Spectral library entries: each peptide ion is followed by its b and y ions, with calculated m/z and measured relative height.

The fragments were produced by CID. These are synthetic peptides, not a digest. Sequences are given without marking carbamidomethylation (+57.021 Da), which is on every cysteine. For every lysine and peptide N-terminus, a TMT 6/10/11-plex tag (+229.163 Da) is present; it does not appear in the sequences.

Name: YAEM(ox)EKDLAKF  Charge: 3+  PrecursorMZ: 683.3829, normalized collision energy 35
590.379 <667> y6 2+
671.342 <667> b7 2+
707.465 <1000> y4
728.418 <333> y8 2+

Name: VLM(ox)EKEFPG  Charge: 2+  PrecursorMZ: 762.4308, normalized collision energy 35
320.160 <80> y3
329.239 <240> b1
442.323 <170> b2
449.203 <10> y4
538.333 <110> b5 2+
541.773 <50> y7 2+
589.358 <190> b3
598.315 <70> y8 2+
602.854 <1000> b6 2+
676.388 <20> b7 2+
718.401 <130> b4
806.461 <220> y5
935.504 <100> y6
1075.659 <20> b5
1082.539 <90> y7
1195.623 <150> y8
1204.701 <90> b6
1351.770 <20> b7

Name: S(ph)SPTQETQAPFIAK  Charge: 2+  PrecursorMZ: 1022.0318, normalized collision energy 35
376.276 <330> y1
397.169 <80> b1
447.313 <280> y2
484.201 <30> b2
560.397 <160> y3
581.253 <30> b3
617.356 <20> y9 2+
682.301 <20> b4
707.465 <70> y4
731.909 <30> y11 2+
780.435 <60> y12 2+
804.518 <1000> y5
810.360 <100> b5
875.555 <490> y6
939.402 <270> b6
1003.614 <700> y7
1040.450 <30> b7
1104.661 <330> y8
1168.508 <110> b8
1233.704 <160> y9
1239.546 <390> b9
1336.598 <30> b10
1361.763 <60> y10
1462.810 <40> y11
1483.667 <50> b11
1559.863 <270> y12
1596.751 <160> b12
1646.895 <200> y13
1667.788 <130> b13

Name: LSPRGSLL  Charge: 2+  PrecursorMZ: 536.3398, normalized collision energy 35
245.186 <100> y2
342.224 <640> b4 2+
343.254 <360> b1
370.734 <140> b5 2+
414.250 <270> b6 2+
430.286 <520> b2
470.793 <680> b7 2+
545.341 <40> y5
642.393 <370> y6
683.440 <50> b4
729.425 <1000> y7
740.462 <20> b5
827.494 <40> b6
940.578 <40> b7

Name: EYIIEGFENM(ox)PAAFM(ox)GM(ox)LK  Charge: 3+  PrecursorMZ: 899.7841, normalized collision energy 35
359.213 <44> b1
376.276 <378> y1
420.730 <44> y5 2+
489.360 <245> y2
494.264 <111> y6 2+
522.276 <44> b2
529.782 <111> y7 2+
565.301 <22> y8 2+
613.827 <1000> y9 2+
635.360 <156> b3
636.395 <133> y3
687.345 <222> y10 2+
693.417 <400> y4
744.367 <222> y11 2+
748.444 <289> b4
808.888 <111> y12 2+
840.452 <400> y5
877.487 <378> b5
882.422 <289> y13 2+
910.933 <89> y14 2+
934.508 <111> b6
975.454 <178> y15 2+
987.521 <533> y6
1058.558 <378> y7
1081.577 <200> b7
1088.538 <22> y17 2+
1129.595 <89> y8
1170.070 <44> y18 2+
1210.619 <178> b8
1226.647 <645> y9
1324.662 <133> b9
1373.683 <22> y10
1471.698 <445> b10
1639.787 <44> b12
1710.825 <67> b13